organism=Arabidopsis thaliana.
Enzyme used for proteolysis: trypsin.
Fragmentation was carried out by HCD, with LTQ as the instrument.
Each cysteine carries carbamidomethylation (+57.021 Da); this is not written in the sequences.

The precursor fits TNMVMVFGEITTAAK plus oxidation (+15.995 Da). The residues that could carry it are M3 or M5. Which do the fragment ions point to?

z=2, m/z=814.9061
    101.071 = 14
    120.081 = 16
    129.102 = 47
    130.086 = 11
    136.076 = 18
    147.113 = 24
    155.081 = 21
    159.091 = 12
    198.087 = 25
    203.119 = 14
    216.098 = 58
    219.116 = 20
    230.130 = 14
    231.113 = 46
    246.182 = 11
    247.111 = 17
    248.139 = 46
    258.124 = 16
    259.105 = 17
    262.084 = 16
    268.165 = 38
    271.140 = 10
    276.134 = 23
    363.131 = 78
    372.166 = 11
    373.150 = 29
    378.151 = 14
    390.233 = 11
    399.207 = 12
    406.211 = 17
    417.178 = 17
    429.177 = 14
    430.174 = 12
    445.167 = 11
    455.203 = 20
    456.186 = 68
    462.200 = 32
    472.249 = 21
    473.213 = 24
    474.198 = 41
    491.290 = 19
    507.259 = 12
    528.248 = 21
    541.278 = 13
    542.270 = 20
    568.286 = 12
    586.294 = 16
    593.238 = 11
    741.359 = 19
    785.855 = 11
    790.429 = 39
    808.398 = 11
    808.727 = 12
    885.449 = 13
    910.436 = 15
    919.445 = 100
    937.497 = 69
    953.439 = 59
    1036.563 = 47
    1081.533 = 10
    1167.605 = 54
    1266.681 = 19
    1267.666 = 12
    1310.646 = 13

For b3 at 363.131, b4 at 462.200 and y11 at 1167.605, M3 gives a match and placement on M5 gives none. The modification resides on M3; written in full, TNM[Oxidation]VMVFGEITTAAK.

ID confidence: 99%
Labelled peaks: y1 = 147.113, y4 = 390.233, y8 = 790.429, y9 = 937.497, y10 = 1036.563, y11 = 1167.605, y12 = 1266.681, b2 = 216.098, b3 = 363.131, b4 = 462.200, b5 = 593.238, y1-H2O = 129.102, y1-NH3 = 130.086, b2-H2O = 198.087, int(M[Oxidation]VM) = 378.151, immonium F = 120.081